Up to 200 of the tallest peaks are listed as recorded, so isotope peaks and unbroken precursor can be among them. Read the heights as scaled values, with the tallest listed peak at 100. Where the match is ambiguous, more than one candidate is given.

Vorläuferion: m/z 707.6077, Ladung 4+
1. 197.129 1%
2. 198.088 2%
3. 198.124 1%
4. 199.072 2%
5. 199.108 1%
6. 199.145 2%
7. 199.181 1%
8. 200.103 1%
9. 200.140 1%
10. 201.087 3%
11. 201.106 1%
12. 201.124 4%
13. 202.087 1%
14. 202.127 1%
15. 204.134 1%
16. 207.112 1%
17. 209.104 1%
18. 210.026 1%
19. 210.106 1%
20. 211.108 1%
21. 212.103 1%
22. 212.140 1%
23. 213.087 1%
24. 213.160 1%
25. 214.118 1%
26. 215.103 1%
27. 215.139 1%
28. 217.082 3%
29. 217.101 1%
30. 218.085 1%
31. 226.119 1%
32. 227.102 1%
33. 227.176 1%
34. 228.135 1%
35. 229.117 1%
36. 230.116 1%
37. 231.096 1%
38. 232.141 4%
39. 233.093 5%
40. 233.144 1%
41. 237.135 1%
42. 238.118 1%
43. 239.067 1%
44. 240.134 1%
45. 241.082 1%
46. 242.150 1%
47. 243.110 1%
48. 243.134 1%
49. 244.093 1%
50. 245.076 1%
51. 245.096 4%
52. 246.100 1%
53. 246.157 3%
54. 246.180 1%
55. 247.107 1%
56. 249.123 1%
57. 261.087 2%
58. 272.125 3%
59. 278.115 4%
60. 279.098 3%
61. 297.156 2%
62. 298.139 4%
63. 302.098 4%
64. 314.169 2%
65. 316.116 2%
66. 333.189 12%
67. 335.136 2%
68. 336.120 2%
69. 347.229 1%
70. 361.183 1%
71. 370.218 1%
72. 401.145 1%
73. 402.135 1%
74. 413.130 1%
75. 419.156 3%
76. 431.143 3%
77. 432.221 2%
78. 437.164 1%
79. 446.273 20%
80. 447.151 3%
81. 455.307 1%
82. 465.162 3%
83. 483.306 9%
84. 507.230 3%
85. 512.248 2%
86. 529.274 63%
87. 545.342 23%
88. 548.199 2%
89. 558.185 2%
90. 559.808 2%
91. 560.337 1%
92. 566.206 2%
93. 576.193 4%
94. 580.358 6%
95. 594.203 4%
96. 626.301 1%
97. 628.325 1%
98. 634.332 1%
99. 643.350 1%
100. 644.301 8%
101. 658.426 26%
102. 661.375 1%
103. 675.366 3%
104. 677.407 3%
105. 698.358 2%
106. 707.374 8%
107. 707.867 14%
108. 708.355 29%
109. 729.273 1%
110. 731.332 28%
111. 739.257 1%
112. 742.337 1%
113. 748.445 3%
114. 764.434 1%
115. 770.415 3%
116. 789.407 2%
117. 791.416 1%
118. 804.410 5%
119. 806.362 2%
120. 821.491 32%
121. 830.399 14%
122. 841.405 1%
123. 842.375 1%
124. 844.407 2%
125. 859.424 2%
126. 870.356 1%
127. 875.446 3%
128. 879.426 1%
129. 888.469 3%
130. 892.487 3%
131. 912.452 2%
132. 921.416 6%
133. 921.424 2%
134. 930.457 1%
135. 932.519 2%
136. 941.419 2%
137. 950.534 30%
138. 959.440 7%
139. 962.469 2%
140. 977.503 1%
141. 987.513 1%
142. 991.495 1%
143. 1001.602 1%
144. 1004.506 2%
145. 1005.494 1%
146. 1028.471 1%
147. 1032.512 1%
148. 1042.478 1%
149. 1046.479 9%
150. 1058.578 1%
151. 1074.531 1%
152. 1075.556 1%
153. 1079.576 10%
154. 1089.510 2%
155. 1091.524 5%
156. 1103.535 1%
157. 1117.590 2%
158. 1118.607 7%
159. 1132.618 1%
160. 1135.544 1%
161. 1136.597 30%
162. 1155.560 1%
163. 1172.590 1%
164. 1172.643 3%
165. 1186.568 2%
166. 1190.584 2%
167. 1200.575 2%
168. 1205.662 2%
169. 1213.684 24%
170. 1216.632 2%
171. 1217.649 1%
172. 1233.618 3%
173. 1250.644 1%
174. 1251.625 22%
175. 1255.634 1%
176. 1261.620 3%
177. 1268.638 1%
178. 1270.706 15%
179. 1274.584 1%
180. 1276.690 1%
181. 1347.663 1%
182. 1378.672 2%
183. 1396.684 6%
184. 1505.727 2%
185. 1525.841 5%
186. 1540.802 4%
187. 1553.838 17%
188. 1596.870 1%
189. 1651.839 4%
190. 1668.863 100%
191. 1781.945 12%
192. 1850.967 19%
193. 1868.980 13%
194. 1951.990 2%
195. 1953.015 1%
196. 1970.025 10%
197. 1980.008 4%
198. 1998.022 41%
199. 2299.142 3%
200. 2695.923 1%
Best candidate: RVNLPPAPRPDGPWDLSEVSDPAEGR
Confidence: 99%
Elemental formula: C123H191N37O40
Mass error: -1.1 ppm
Bond coverage: 19 of 25
From protein: DUF3710 domain-containing protein (SRIMR7_09885, A0ABY3YWY0)
Position in protein: 40-65
Organism: Streptomyces rimosus
Order not fixed by the main ion series: R1-N3, P8-R9, P10-D11, P13-W14, G25-R26
Fragment matches: 232.141 y2 | 361.183 y3 | 432.221 y4 | 529.274 y5 | 644.301 y6 | 731.332 y7 | 830.399 y8 | 959.440 y9 | 1046.479 y10 | 1274.584 y12 | 370.218 b3 | 483.306 b4 | 580.358 b5 | 677.407 b6 | 748.445 b7 | 1001.602 b9 | 1213.684 b11 | 1270.706 b12 | 1553.838 b14 | 1668.863 b15 | 1781.945 b16 | 1868.980 b17 | 1998.022 b18 | 2299.142 b21 | 512.248 y5-NH3 | 1028.471 y10-H2O | 1651.839 b15-NH3 | 1850.967 b17-H2O | 1980.008 b18-H2O | 455.307 a4 | 1525.841 a14 | 1970.025 a18 | 199.072 internal SE-H2O | 200.140 internal NL-CO | 201.087 internal AE | 201.124 internal LS | 213.087 internal PD | 214.118 internal VN | 217.082 internal SE | 228.135 internal NL | 229.117 internal DL | 298.139 internal PAE | 634.332 internal PAPRPD | 202.127 internal LS 13C | 218.085 internal SE 13C | 233.144 y2 13C

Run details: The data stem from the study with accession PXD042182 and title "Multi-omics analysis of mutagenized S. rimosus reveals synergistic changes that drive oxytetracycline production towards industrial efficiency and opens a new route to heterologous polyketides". Sample species: Streptomyces rimosus subsp. rimosus. Conditions of this sample: material: cells. Digestion of the proteins employed trypsin. Data acquired on Q Exactive HF. Where isotope peaks gave a fragment's charge, it was converted to its singly charged m/z.